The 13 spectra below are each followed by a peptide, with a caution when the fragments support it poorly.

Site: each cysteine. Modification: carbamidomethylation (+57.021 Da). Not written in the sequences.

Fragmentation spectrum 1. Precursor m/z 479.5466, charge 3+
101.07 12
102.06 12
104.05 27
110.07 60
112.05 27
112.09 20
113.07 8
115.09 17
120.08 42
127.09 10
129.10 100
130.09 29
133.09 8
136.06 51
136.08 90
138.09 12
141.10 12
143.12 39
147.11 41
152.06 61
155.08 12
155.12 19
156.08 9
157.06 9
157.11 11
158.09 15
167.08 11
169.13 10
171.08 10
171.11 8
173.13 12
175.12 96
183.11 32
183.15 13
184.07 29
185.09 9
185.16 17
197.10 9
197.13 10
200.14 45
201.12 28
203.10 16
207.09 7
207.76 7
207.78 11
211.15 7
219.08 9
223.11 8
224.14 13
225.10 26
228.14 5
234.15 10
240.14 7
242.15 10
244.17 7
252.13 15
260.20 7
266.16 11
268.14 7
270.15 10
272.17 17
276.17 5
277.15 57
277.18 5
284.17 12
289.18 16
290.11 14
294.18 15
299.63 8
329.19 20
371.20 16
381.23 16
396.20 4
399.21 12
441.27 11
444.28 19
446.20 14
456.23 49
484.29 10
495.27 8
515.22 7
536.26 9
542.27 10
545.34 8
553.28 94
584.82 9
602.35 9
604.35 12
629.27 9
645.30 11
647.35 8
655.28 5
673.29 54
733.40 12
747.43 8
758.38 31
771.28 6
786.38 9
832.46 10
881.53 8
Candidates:
1) SRSDS[+79.9663]TGLPGSHR - 0.55
2) SRSDST[+79.9663]GLPGSHR - 0.35
Localization is not certain.
Interpreted peaks (first sequence): 175.12 [y1]; 399.21 [y3]; 456.23 [y4]; 553.28 [y5]; 277.15 [y5++]; 446.20 [b4]; 771.28 [b7]; 157.11 [y1-H2O]; 158.09 [y1-NH3]; 536.26 [y5-NH3]; 268.14 [y5-H2O++]; 515.22 [b5-H3PO4]; 673.29 [b7-H3PO4]; 786.38 [b8-H3PO4]; 110.07 [imm. H]; 112.09 [imm. R-NH3]

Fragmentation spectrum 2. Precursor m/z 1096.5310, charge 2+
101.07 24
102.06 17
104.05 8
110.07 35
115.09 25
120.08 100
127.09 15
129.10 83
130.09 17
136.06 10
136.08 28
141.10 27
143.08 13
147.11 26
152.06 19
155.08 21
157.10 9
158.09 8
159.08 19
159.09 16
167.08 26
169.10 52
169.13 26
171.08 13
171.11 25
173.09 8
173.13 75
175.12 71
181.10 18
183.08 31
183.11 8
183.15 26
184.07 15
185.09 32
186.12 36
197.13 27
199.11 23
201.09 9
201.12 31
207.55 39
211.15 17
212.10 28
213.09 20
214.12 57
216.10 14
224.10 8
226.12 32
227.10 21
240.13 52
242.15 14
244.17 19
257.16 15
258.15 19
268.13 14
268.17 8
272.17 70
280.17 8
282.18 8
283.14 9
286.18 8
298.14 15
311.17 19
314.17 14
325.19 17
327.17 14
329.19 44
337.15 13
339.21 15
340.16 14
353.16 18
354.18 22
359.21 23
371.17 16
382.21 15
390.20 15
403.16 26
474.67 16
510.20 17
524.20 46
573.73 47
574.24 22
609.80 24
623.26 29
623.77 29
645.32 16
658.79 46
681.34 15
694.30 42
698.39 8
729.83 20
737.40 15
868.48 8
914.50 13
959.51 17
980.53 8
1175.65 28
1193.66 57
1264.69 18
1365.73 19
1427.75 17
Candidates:
1) NVGT[+79.9663]FDLTAPVELGPLESPR - 0.90
2) NVGTFDLT[+79.9663]APVELGPLESPR - 0.10
Localization is not certain.
Interpreted peaks (first sequence): 175.12 [y1]; 272.17 [y2]; 359.21 [y3]; 698.39 [y6]; 868.48 [y8]; 1193.66 [y11]; 1264.69 [y12]; 1365.73 [y13]; 214.12 [b2]; 158.09 [y1-NH3]; 737.40 [y7-H2O]; 1175.65 [y11-H2O]; 354.18 [b4-H3PO4]; 186.12 [a2]; 268.17 [int. APV]; 286.18 [int. LTA]; 102.06 [imm. E]; 120.08 [imm. F]

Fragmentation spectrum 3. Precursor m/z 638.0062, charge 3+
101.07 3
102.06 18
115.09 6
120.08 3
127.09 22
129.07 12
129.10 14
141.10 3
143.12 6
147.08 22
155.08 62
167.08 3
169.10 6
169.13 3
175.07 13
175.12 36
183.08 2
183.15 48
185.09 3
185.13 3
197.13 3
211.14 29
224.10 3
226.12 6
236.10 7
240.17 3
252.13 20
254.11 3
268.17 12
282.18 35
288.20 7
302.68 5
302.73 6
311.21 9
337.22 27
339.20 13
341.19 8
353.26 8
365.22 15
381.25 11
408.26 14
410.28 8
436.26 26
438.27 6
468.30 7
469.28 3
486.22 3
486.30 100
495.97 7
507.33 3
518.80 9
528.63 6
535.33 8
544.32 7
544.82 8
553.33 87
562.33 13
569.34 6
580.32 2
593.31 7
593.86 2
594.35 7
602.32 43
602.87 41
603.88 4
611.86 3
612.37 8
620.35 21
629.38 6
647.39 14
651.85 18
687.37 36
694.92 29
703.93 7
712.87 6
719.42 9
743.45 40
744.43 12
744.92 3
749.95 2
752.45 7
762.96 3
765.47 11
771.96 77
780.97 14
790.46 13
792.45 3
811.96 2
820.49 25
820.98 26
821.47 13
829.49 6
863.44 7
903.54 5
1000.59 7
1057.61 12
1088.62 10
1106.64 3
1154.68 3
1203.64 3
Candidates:
1) SSPGPLAVPSRPVT[+79.9663]PTLR - 0.99
Interpreted peaks: 175.12 [y1]; 288.20 [y2]; 486.30 [y4]; 863.44 [y7]; 1203.64 [y10]; 602.32 [y10++]; 651.85 [y11++]; 687.37 [y12++]; 792.45 [y14++]; 175.07 [b2]; 468.30 [y4-H2O]; 469.28 [y4-NH3]; 569.34 [y5-H3PO4]; 765.47 [y7-H3PO4]; 553.33 [y10-H3PO4++]; 593.31 [y10-H2O++]; 602.87 [y11-H3PO4++]; 694.92 [y13-H3PO4++]; 743.45 [y14-H3PO4++]; 771.96 [y15-H3PO4++]; 820.49 [y16-H3PO4++]; 254.11 [b3-H2O]; 147.08 [a2]; 127.09 [int. PG-CO]; 155.08 [int. PG]; 167.08 [int. SP-H2O]; 169.13 [int. VP-CO]; 183.15 [int. PL-CO]; 185.09 [int. SP]; 185.13 [int. LA]; 197.13 [int. VP]; 211.14 [int. PL]; 252.13 [int. PGP]; 268.17 [int. GPL]; 282.18 [int. PLA]; 339.20 [int. GPLA]; 341.19 [int. PSR]; 365.22 [int. PGPL]; 381.25 [int. PLAV]; 436.26 [int. PGPLA]; 535.33 [int. PGPLAV]

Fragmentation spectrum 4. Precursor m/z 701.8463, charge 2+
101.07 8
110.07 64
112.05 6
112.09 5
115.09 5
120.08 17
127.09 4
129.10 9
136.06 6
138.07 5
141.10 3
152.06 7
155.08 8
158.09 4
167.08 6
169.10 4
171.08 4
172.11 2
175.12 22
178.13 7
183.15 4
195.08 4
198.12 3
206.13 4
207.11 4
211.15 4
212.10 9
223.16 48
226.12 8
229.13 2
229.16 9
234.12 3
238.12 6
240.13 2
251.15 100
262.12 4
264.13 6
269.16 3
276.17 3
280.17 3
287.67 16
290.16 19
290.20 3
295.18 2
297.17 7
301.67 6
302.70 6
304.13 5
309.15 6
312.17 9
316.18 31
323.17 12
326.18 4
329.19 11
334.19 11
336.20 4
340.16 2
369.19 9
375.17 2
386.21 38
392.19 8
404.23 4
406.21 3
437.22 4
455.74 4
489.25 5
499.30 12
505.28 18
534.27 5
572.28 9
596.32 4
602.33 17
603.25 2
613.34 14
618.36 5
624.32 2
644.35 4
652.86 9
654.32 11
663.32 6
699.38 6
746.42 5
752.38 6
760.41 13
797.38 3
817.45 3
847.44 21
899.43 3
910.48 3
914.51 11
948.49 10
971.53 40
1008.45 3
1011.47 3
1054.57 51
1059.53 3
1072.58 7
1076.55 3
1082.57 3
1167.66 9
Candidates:
1) HLT[+79.9663]GPAQLTQTR - 0.99
Interpreted peaks: 175.12 [y1]; 276.17 [y2]; 404.23 [y3]; 505.28 [y4]; 618.36 [y5]; 746.42 [y6]; 817.45 [y7]; 914.51 [y8]; 971.53 [y9]; 251.15 [b2]; 158.09 [y1-NH3]; 386.21 [y3-H2O]; 1054.57 [y10-H3PO4]; 1167.66 [y11-H3PO4]; 334.19 [b3-H3PO4]; 223.16 [a2]; 652.86 [parent-H3PO4++]; 127.09 [int. GP-CO]; 141.10 [int. PA-CO]; 155.08 [int. GP]; 169.10 [int. PA]; 226.12 [int. GPA]; 101.07 [imm. Q]; 110.07 [imm. H]; 112.09 [imm. R-NH3]

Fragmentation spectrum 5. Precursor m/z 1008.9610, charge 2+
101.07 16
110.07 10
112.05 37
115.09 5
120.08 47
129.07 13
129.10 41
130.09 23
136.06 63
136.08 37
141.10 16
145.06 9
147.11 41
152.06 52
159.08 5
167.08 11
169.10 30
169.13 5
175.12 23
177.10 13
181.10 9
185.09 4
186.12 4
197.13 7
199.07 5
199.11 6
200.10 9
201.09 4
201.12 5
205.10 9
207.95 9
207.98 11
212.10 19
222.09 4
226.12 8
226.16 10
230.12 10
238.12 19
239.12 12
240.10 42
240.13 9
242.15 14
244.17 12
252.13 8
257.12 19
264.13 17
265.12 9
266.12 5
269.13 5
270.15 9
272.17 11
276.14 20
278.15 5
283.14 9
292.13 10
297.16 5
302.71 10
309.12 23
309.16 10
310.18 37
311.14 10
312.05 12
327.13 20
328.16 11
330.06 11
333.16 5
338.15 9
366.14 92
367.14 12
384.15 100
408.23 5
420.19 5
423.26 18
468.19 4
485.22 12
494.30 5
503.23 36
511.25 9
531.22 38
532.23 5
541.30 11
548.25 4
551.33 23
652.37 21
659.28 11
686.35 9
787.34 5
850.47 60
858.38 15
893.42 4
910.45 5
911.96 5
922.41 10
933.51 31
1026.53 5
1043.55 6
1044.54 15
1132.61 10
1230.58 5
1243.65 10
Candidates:
1) [-17.0265]-QQSGFQQAQT[+79.9663]PTTGALYK - 0.99
Interpreted peaks: 147.11 [y1]; 310.18 [y2]; 423.26 [y3]; 494.30 [y4]; 551.33 [y5]; 652.37 [y6]; 850.47 [y8]; 1230.58 [y11]; 240.10 [b2]; 327.13 [b3]; 384.15 [b4]; 531.22 [b5]; 659.28 [b6]; 787.34 [b7]; 858.38 [b8]; 129.10 [y1-H2O]; 130.09 [y1-NH3]; 933.51 [y9-H3PO4]; 1132.61 [y11-H3PO4]; 222.09 [b2-H2O]; 309.12 [b3-H2O]; 366.14 [b4-H2O]; 212.10 [a2]; 503.23 [a5]; 129.07 [int. GA]; 145.06 [int. SG]; 159.08 [int. TG]; 177.10 [int. GF-CO]; 181.10 [int. PT-H2O]; 199.11 [int. PT]; 200.10 [int. QA]; 205.10 [int. GF]; 230.12 [int. TGA]; 242.15 [int. GAL]; 257.12 [int. QQ]; 276.14 [int. FQ]; 292.13 [int. SGF]; 328.16 [int. QQA]; 333.16 [int. GFQ]; 420.19 [int. QSGF]; 541.30 [int. PTTGAL]; 101.07 [imm. Q]; 120.08 [imm. F]; 136.08 [imm. Y]

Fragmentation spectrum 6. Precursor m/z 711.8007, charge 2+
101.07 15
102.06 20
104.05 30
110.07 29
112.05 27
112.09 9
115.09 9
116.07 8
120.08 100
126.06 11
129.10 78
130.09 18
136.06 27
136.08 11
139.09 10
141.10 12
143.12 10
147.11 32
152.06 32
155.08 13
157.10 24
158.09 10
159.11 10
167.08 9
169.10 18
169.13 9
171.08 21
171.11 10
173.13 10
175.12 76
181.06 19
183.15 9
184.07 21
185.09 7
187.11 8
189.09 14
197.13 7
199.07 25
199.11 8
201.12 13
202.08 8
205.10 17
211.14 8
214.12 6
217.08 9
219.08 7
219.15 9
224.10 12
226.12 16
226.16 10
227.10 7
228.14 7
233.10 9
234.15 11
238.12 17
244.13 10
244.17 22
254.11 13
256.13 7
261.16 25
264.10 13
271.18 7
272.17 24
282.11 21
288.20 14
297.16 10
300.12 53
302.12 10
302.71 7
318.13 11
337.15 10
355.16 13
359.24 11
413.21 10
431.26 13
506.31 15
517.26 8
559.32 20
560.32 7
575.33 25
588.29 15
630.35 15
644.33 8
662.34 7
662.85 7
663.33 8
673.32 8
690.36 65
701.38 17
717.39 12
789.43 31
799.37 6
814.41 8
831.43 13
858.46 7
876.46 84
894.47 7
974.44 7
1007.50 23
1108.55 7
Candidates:
1) ESTMSVDS[+79.9663]FAIR - 0.99
Interpreted peaks: 175.12 [y1]; 288.20 [y2]; 359.24 [y3]; 506.31 [y4]; 974.44 [y8]; 217.08 [b2]; 318.13 [b3]; 158.09 [y1-NH3]; 271.18 [y2-NH3]; 575.33 [y5-H3PO4]; 690.36 [y6-H3PO4]; 789.43 [y7-H3PO4]; 876.46 [y8-H3PO4]; 1007.50 [y9-H3PO4]; 1108.55 [y10-H3PO4]; 199.07 [b2-H2O]; 300.12 [b3-H2O]; 102.06 [a1]; 189.09 [a2]; 104.05 [imm. M]; 112.09 [imm. R-NH3]; 120.08 [imm. F]

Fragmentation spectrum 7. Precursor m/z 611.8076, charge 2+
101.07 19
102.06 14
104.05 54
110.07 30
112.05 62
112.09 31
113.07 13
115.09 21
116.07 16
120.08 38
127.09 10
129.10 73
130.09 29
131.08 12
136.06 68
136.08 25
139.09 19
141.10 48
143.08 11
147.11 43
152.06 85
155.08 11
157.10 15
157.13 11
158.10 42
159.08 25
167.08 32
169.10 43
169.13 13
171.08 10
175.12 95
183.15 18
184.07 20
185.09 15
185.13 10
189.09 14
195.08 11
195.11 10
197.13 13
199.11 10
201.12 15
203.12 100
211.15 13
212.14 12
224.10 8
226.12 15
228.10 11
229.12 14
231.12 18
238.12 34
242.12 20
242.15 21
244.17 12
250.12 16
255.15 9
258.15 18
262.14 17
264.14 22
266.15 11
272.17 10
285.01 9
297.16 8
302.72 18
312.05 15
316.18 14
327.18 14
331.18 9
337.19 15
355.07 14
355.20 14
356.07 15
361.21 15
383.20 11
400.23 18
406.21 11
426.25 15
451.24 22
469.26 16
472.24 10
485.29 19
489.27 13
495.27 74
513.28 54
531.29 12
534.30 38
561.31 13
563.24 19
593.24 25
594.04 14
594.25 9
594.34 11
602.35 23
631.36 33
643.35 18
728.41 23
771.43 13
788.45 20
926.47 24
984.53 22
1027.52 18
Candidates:
1) APS[+79.9663]VSVIQVDK - 0.90
Interpreted peaks: 147.11 [y1]; 262.14 [y2]; 361.21 [y3]; 489.27 [y4]; 602.35 [y5]; 788.45 [y7]; 169.10 [b2]; 129.10 [y1-H2O]; 130.09 [y1-NH3]; 472.24 [y4-NH3]; 771.43 [y7-NH3]; 238.12 [b3-H3PO4]; 337.19 [b4-H3PO4]; 141.10 [a2]; 101.07 [imm. Q]

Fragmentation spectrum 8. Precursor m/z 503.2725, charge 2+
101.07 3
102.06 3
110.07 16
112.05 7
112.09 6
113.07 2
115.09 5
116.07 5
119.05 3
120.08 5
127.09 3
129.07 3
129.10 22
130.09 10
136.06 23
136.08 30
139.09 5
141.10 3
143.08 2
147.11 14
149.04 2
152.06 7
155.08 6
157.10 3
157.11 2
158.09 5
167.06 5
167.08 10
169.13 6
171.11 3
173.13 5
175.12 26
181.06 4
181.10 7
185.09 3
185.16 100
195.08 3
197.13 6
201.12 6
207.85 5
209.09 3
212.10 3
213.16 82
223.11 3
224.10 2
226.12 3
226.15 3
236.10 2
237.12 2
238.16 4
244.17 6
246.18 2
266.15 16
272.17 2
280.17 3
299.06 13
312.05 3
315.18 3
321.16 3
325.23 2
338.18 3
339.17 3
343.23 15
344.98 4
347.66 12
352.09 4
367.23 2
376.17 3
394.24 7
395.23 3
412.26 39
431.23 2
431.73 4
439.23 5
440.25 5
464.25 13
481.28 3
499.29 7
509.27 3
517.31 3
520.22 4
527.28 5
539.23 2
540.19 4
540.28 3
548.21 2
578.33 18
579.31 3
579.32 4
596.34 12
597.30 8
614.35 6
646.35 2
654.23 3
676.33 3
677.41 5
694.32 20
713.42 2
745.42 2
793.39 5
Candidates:
1) VLVPSS[+79.9663]PVK - 0.80
2) VLVPS[+79.9663]SPVK - 0.20
Localization is not certain.
Interpreted peaks (first sequence): 147.11 [y1]; 246.18 [y2]; 343.23 [y3]; 694.32 [y6]; 347.66 [y6++]; 793.39 [y7]; 213.16 [b2]; 129.10 [y1-H2O]; 130.09 [y1-NH3]; 325.23 [y3-H2O]; 412.26 [y4-H3PO4]; 499.29 [y5-H3PO4]; 596.34 [y6-H3PO4]; 185.16 [a2]; 352.09 [int. PSS[+79.9663]]; 548.21 [int. PSS[+79.9663]PV]

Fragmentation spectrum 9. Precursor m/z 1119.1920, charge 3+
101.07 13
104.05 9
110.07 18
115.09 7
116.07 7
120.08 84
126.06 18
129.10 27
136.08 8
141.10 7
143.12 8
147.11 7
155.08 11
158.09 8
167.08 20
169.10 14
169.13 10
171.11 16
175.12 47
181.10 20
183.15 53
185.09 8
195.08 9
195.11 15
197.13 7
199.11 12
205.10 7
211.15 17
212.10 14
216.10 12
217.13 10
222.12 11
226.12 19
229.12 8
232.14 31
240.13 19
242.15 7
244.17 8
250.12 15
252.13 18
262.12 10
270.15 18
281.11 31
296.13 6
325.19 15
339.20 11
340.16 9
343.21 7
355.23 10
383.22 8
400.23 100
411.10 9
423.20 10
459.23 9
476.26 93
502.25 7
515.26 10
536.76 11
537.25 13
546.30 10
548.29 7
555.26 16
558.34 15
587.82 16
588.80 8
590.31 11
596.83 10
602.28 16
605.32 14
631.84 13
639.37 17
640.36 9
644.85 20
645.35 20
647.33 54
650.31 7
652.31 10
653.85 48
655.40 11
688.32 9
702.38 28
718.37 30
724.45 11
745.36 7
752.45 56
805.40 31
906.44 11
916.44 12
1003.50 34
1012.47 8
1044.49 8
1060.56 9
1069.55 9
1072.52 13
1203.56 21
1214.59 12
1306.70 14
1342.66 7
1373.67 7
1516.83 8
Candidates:
1) GPVAGHMSQFTS[+79.9663]PNLAPIQQGLQCQLDPQR - 0.60
2) GPVAGHMSQFT[+79.9663]SPNLAPIQQGLQCQLDPQR - 0.20
3) anything else - 0.20
Localization is not certain.
Interpreted peaks (first sequence): 175.12 [y1]; 400.23 [y3]; 515.26 [y4]; 916.44 [y7]; 1044.49 [y8]; 1214.59 [y10]; 1342.66 [y11]; 155.08 [b2]; 325.19 [b4]; 650.31 [b7]; 1012.47 [b10]; 158.09 [y1-NH3]; 339.20 [int. PIQ]; 101.07 [imm. Q]; 104.05 [imm. M]; 110.07 [imm. H]; 120.08 [imm. F]

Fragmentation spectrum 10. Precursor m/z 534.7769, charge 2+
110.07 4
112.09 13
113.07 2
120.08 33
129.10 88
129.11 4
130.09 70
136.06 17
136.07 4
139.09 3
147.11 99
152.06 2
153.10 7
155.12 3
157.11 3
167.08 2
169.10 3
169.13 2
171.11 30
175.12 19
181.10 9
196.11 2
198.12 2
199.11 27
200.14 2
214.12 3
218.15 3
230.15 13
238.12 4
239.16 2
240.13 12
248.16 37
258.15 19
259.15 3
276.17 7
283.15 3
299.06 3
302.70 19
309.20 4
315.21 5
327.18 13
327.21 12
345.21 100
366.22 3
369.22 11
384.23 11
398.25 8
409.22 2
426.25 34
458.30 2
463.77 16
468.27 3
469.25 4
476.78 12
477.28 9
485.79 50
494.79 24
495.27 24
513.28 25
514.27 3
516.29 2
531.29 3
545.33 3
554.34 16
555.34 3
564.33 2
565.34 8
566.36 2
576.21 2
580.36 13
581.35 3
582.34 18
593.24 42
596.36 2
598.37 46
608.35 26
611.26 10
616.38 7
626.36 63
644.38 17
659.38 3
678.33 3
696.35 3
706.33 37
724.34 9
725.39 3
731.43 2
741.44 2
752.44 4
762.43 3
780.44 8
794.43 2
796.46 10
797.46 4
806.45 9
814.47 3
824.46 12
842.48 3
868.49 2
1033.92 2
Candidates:
1) RT[+79.9663]SVSLPTK - 0.80
2) RTS[+79.9663]VSLPTK - 0.15
Localization is not certain.
Interpreted peaks (first sequence): 147.11 [y1]; 248.16 [y2]; 345.21 [y3]; 458.30 [y4]; 545.33 [y5]; 731.43 [y7]; 366.22 [y7++]; 611.26 [b5]; 724.34 [b6]; 129.10 [y1-H2O]; 130.09 [y1-NH3]; 230.15 [y2-H2O]; 327.21 [y3-H2O]; 814.47 [y8-H3PO4]; 327.18 [b3-H3PO4]; 426.25 [b4-H3PO4]; 513.28 [b5-H3PO4]; 593.24 [b5-H2O]; 626.36 [b6-H3PO4]; 706.33 [b6-H2O]; 824.46 [b8-H3PO4]; 129.11 [a1]; 696.35 [a6]; 485.79 [parent-H3PO4++]; 171.11 [int. PT-CO]; 181.10 [int. PT-H2O]; 199.11 [int. PT]; 112.09 [imm. R-NH3]

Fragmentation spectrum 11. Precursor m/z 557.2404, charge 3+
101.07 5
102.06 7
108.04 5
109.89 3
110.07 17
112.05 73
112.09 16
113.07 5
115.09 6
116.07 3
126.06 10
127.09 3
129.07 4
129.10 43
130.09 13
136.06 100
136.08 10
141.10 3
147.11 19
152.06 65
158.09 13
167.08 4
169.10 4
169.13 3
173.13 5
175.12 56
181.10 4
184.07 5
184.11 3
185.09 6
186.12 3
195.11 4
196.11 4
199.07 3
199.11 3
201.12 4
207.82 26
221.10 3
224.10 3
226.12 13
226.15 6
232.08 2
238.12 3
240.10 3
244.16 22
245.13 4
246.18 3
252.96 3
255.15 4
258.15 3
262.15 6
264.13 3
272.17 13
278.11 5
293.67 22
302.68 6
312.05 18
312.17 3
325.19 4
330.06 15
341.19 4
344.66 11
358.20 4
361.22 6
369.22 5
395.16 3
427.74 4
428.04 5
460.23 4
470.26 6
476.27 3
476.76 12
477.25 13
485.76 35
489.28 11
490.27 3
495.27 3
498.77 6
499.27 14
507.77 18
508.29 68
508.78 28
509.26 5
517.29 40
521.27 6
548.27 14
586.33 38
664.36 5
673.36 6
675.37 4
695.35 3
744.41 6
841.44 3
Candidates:
1) SGLQEDS[+79.9663]EASPQVSR - 0.95
Interpreted peaks: 175.12 [y1]; 262.15 [y2]; 361.22 [y3]; 489.28 [y4]; 586.33 [y5]; 293.67 [y5++]; 673.36 [y6]; 744.41 [y7]; 258.15 [b3]; 158.09 [y1-NH3]; 245.13 [y2-NH3]; 101.07 [imm. Q]; 102.06 [imm. E]; 112.09 [imm. R-NH3]

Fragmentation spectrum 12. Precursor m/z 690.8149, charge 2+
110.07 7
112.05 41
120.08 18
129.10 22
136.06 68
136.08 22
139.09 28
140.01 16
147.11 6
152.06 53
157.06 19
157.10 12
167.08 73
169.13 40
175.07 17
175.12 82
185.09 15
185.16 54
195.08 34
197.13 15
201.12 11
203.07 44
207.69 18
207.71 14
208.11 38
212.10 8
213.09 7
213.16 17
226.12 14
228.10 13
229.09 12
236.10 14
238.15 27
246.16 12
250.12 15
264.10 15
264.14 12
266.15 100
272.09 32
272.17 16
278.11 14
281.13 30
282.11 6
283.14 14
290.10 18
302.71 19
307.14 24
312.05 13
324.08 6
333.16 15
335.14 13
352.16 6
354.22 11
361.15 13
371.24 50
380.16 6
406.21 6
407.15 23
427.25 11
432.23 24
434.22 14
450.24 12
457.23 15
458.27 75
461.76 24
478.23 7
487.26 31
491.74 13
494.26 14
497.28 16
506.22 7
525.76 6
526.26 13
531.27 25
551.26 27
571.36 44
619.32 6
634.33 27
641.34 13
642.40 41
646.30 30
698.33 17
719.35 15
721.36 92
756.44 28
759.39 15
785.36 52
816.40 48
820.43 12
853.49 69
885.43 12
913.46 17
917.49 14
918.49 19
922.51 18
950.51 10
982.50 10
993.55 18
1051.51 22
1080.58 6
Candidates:
1) SDSAS[+79.9663]PNALSPVR - 0.90
Interpreted peaks: 175.12 [y1]; 371.24 [y3]; 458.27 [y4]; 571.36 [y5]; 642.40 [y6]; 756.44 [y7]; 853.49 [y8]; 427.25 [y8++]; 203.07 [b2]; 290.10 [b3]; 354.22 [y3-NH3]; 922.51 [y9-H3PO4]; 461.76 [y9-H3PO4++]; 993.55 [y10-H3PO4]; 497.28 [y10-H3PO4++]; 1080.58 [y11-H3PO4]; 272.09 [b3-H2O]; 175.07 [a2]

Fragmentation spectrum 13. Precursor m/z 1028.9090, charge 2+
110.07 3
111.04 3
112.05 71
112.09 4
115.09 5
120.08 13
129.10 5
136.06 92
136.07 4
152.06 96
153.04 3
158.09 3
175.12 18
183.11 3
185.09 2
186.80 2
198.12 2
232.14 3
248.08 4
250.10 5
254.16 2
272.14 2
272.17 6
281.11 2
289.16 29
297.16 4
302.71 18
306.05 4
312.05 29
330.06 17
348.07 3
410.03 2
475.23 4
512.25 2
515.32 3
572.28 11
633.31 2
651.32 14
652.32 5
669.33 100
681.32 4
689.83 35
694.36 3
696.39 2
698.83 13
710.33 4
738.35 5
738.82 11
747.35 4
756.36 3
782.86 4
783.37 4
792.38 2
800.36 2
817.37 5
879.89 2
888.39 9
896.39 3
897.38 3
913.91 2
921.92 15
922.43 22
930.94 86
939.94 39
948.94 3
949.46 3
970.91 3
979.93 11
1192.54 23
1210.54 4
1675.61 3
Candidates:
1) LNS[+79.9663]ADYGYTRS[+79.9663]PPGEGGR - 0.90
2) LNS[+79.9663]ADYGYT[+79.9663]RSPPGEGGR - 0.10
Localization is not certain.
Interpreted peaks (first sequence): 175.12 [y1]; 232.14 [y2]; 289.16 [y3]; 475.23 [y5]; 572.28 [y6]; 669.33 [y7]; 738.82 [y13++]; 158.09 [y1-NH3]; 272.14 [y3-NH3]; 651.32 [y7-H2O]; 652.32 [y7-NH3]; 738.35 [y8-H3PO4]; 689.83 [y13-H3PO4++]; 747.35 [y14-H3PO4++]; 782.86 [y15-H3PO4++]; 297.16 [b3-H3PO4]; 979.93 [parent-H3PO4++]; 112.09 [imm. R-NH3]; 136.07 [imm. Y]

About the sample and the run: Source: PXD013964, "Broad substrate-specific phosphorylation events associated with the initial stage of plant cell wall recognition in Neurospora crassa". Sample from Neurospora crassa. Digestion of the proteins employed trypsin. Spectrometer: Q Exactive.